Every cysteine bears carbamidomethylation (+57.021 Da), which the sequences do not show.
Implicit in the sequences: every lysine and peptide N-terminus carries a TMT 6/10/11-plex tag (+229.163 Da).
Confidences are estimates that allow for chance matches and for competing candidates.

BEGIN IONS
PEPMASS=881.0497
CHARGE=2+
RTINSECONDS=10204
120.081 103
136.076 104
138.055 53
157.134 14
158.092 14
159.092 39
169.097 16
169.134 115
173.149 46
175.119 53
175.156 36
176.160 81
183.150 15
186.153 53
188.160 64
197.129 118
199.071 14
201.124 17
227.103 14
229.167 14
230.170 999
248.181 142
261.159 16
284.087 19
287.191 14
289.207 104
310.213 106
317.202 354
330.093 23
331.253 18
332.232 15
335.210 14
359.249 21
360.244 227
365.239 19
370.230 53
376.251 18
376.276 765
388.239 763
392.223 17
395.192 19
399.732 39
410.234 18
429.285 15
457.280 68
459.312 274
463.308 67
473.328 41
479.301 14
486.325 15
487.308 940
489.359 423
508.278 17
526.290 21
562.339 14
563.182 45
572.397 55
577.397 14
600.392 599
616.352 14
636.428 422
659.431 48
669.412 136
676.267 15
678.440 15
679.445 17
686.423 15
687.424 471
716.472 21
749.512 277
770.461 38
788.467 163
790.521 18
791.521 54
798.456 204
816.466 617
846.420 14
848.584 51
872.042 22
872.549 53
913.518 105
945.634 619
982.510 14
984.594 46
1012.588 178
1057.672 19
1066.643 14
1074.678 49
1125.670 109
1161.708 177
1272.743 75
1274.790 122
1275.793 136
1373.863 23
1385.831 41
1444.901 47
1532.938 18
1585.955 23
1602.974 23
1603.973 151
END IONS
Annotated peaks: 376.28: y1; 489.36: y2; 636.43: y3; 749.51: y4; 848.58: y5; 945.63: y6; 1074.68: y7; 1161.71: y8; 1274.79: y9; 1373.86: y10; 1444.90: y11; 317.20: b1; 388.24: b2; 487.31: b3; 600.39: b4; 687.42: b5; 816.47: b6; 913.52: b7; 1012.59: b8; 1125.67: b9; 1272.74: b10; 1385.83: b11; 359.25: y1-NH3; 370.23: b2-H2O; 669.41: b5-H2O; 798.46: b6-H2O; 289.21: a1; 360.24: a2; 459.31: a3; 572.40: a4; 659.43: a5; 788.47: a6; 984.59: a8; 872.04: parent-H2O++; 169.13: PV-CO internal; 197.13: PV internal; 201.12: LS internal; 227.10: EP internal; 261.16: LF internal; 310.21: PVL internal; 457.28: PVLF internal; 120.08: imm F; 230.17: tag ion; 1275.79: y9 13C
Best match: SAVLSEPVLFLK
Confidence in the match: 99%
Could also be: none close
Mods: only the fixed ones; Chemical formula: C78[13C]8H143N15[15N]2O21; Monoisotopic mass: 1760.0854 Da; Mass error: -0.3 ppm; Bond coverage: 11 of 11; From protein: Oxaloacetate tautomerase FAHD1, mitochondrial (FAHD1, Q6P587); Residues: 33-44; Measured neutral mass: 1760.085 Da; Stretches of unproven order: none

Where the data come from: organism=Homo sapiens. Experimental condition: material: lung tissue; clinical group: never-smoker lung adenocarcinoma without EGFR or ALK alteration; extract: tryptic peptides, high-pH reversed-phase fraction, global proteome; fraction: 19. The digest was prepared with trypsin. Fragment spectra were generated by HCD and measured on Q Exactive.